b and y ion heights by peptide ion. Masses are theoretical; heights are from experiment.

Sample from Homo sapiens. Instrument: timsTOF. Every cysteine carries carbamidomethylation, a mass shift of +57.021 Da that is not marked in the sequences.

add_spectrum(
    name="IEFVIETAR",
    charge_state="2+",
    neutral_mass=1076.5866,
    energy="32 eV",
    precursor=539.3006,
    peaks=[(347.204,809,"y3"),(476.246,319,"y4"),(589.330,681,"y5"),(688.399,904,"y6"),(731.397,681,"b6"),(835.467,606,"y7"),(964.510,1000,"y8")]
)

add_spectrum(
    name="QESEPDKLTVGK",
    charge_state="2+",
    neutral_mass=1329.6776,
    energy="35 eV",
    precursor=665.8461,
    peaks=[(517.334,966,"y5"),(686.263,898,"b6"),(857.509,813,"y8"),(1073.584,831,"y10"),(1127.558,1000,"b10")]
)

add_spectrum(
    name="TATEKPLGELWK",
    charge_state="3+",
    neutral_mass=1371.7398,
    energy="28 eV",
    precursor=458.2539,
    peaks=[(333.192,651,"y2"),(485.790,1000,"y8(2+)"),(575.319,642,"y4"),(600.835,623,"y10(2+)"),(632.340,613,"y5"),(636.353,670,"y11(2+)"),(745.424,576,"y6"),(842.477,924,"y7"),(970.572,368,"y8"),(1099.615,906,"y9")]
)

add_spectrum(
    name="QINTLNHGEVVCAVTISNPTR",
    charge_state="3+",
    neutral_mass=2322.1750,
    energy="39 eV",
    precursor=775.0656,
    peaks=[(242.150,554,"b2"),(276.167,244,"y2"),(356.193,447,"b3"),(373.219,452,"y3"),(411.217,190,"b7(2+)"),(444.251,524,"y8(2+)"),(487.262,322,"y4"),(504.249,494,"b9(2+)"),(574.294,589,"y5"),(603.317,560,"b11(2+)"),(609.319,440,"y11(2+)"),(687.378,470,"y6"),(723.375,512,"y13(2+)"),(788.426,1000,"y7"),(820.415,685,"y15(2+)"),(887.495,470,"y8"),(958.532,310,"y9"),(975.989,464,"b18(2+)"),(1007.490,327,"b9"),(1041.523,322,"y19(2+)"),(1098.066,488,"y20(2+)"),(1106.559,286,"b10"),(1118.562,333,"y10"),(1217.631,310,"y11"),(1502.763,131,"y14")]
)